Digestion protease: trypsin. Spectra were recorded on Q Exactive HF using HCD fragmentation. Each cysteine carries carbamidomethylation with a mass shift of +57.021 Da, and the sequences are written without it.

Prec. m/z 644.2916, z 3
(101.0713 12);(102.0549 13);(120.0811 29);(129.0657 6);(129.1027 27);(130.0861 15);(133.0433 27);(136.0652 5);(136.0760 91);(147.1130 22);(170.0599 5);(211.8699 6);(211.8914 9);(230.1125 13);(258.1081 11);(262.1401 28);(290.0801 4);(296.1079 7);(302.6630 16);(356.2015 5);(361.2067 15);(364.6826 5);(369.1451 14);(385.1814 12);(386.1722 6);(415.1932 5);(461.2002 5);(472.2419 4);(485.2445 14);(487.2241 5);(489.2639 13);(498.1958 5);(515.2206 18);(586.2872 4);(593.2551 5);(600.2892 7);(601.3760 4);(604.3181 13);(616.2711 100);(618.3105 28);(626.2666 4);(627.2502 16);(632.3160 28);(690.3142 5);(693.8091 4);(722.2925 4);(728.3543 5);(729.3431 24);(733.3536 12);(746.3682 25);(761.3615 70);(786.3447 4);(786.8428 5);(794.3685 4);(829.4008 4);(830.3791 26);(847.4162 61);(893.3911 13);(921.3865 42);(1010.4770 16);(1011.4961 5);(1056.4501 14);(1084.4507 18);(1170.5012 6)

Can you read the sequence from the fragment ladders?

Precursor (3+) at m/z 644.2916: neutral mass 1929.853 Da.

Here is the y series, read from the C-terminus and starting from water plus a proton (19.018):
y1 147.1130: +128.0952 = K
y2 262.1401: +115.0271 = D
y3 361.2067: +99.0666 = V
y4 489.2639: +128.0572 = Q
y5 618.3105: +129.0466 = E
y6 746.3682: +128.0577 = Q
y7 847.4162: +101.0480 = T
y8 1010.4770: +163.0608 = Y
y9 1170.5012: +160.0242 = C(+57.02)
From the final y ion to the full peptide (MH+): 760.36 = a stretch of undetermined residues

b ladder, read from the N-terminal end, beginning with a proton (1.007):
b? 356.2015: +355.1942 = a stretch of undetermined residues
b? 485.2445: +129.0430 = E
b? 632.3160: +147.0715 = F
b? 761.3615: +129.0455 = E
b? 921.3865: +160.0250 = C(+57.02)
b? 1084.4507: +163.0642 = Y

These steps get as far as <gap 355.1942>EFECYTQEQVDK, leaving the gaps open.

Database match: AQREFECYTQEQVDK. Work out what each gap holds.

355.1942 Da is AQR, whose residues add up to 355.197.
Total: 1929.853 Da calculated, 1929.853 Da from the precursor.

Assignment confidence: confident
Ion assignments: y1 +K = 147.11; y2 +D = 262.14; y3 +V = 361.21; y4 +Q = 489.26; y5 +E = 618.31; y6 +Q = 746.37; y7 +T = 847.42; y8 +Y = 1010.48; y9 +C = 1170.50; b3 +AQR = 356.20; b4 +E = 485.24; b5 +F = 632.32; b6 +E = 761.36; b7 +C = 921.39; b7++ = 461.20; b8 +Y = 1084.45; b9++ +T = 593.26; y1-H2O = 129.10; y1-NH3 = 130.09; y4-NH3 = 472.24; y5-H2O = 600.29; y6-H2O = 728.35; y6-NH3 = 729.34; y6-H2O++ = 364.68; y7-H2O = 829.40; y7-NH3 = 830.38; a5 = 604.32; a7 = 893.39; a8 = 1056.45; int(TQ) = 230.11; int(QE) = 258.11; int(EC) = 290.08; imm(Q) = 101.07; imm(E) = 102.05; imm(F) = 120.08; imm(C(cam)) = 133.04; imm(Y) = 136.08